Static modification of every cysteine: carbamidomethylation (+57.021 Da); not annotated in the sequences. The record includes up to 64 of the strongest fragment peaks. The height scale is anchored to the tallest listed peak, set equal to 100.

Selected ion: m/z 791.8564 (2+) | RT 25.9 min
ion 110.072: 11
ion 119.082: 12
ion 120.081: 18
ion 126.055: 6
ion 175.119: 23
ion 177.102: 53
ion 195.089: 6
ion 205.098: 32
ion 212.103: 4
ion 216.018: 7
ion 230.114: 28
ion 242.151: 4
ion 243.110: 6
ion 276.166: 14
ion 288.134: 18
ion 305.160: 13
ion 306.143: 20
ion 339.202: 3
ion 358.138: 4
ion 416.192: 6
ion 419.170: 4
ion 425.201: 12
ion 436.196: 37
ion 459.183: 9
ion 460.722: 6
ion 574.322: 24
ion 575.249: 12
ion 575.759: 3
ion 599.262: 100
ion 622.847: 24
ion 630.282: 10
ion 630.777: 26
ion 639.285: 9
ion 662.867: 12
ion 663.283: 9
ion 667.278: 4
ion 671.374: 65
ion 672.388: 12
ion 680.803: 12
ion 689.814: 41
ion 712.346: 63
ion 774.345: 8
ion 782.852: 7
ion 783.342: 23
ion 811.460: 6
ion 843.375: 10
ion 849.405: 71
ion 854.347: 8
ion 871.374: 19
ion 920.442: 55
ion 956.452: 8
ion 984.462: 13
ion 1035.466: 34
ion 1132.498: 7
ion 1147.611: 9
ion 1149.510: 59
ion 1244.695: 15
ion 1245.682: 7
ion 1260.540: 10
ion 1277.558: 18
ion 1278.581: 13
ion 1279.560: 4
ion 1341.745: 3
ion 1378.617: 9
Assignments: 110.072 imm H, 120.081 imm F, 175.119 y1, 177.102 a2, 205.098 b2, 212.103 TQ-18 internal, 230.114 TQ internal, 243.110 QN internal, 276.166 y2, 288.134 b3-18, 306.143 b3, 358.138 QND internal, 416.192 b4-18, 419.170 y3-17, 425.201 y6^2+, 436.196 y3, 459.183 TQND internal, 460.722 y7^2+, 575.249 y9^2+, 599.262 y4, 630.282 y10-18^2+, 630.777 y10-17^2+, 639.285 y10^2+, 663.283 b6, 680.803 y11-18^2+, 689.814 y11^2+, 712.346 y5, 782.852 prec-18^2+, 783.342 prec-17^2+, 843.375 a8, 849.405 y6, 854.347 b8-17, 871.374 b8, 920.442 y7, 956.452 a9, 984.462 b9, 1035.466 y8, 1132.498 y9-17, 1149.510 y9, 1260.540 y10-17, 1277.558 y10, 1378.617 y11
Plausible peptides:
1. GFTQNDAHIYCTR: 99%
Modifications: only the fixed ones | Theoretical neutral mass: 1581.6994 Da | Precursor error: -0.7 ppm | Matched intensity: 78% | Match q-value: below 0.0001 | Organism: Frankia alni

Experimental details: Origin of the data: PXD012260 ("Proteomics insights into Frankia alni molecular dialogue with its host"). Sample organism: Frankia alni ACN14a. Sample details: strain: ACN14a. Digest: trypsin. Measurements were performed with Q Exactive as the instrument.